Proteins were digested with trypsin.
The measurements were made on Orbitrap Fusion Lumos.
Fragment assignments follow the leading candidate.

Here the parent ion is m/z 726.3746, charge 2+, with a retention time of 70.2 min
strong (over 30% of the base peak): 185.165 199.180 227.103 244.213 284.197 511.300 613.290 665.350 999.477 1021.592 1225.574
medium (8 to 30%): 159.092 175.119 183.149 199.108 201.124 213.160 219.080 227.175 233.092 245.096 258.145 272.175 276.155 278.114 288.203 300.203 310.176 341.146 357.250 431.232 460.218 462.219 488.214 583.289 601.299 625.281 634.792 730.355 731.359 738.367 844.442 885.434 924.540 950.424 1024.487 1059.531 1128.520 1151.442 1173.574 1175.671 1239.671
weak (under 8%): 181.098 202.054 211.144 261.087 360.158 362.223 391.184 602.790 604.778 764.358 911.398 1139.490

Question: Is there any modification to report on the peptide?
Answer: Nope.

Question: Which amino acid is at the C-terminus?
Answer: Lysine (K)

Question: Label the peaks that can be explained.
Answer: y(2) +EK 276.155, y(3) +D 391.184, y(4) +A 462.219, y(5) +Y 625.281, y(6) +L 738.367, y(7) +F 885.434, y(8) +N 999.477, y(9) +E 1128.520, y(10) +P 1225.574, y(10)^2+ 613.290, b(2) +LL 227.175, y(2)-18 258.145, y(10)-17^2+ 604.778, a(2) 199.180, int(PEN) 341.146, int(PENF) 488.214, int(PENFL) 601.299, int(PENFLY) 764.358

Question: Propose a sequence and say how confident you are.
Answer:
  LLPENFLYADEK, 0.99

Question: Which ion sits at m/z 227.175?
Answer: m/z 227.175 is b(2): the first 2 residues (LL), charge 1+.

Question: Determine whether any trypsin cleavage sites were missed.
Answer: No site was missed.

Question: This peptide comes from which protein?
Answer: Serine/threonine-protein phosphatase (EHI_017600, C4M3G5), residues 64 to 75; the same sequence is also encoded elsewhere (other genes: 1).